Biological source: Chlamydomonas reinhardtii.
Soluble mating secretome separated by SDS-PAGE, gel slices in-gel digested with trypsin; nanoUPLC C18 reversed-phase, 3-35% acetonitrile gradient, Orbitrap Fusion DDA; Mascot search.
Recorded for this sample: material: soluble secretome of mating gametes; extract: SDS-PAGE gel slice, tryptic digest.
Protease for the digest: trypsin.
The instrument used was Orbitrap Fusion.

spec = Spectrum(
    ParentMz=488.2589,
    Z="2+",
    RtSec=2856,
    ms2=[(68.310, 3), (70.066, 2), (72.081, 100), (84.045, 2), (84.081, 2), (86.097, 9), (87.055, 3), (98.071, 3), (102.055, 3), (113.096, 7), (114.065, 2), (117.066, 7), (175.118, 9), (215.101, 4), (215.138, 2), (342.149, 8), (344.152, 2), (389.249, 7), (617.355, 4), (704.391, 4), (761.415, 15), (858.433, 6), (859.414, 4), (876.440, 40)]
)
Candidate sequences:
* VDGVSELTR [very strong]
Chemical formula: C40H70N12O16
Theoretical neutral mass: 974.5033 Da
Matched intensity: 83%
Cleavages seen: 5 of 8
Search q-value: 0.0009
Interpreted peaks:
  175.118 y1
  389.249 y3
  704.391 y6
  761.415 y7
  876.440 y8
  215.101 b2
  858.433 y8-H2O
  859.414 y8-NH3
  215.138 int LT
  72.081 imm(V)
  84.045 imm(E-H2O)
  86.097 imm(L/I)
  102.055 imm(E)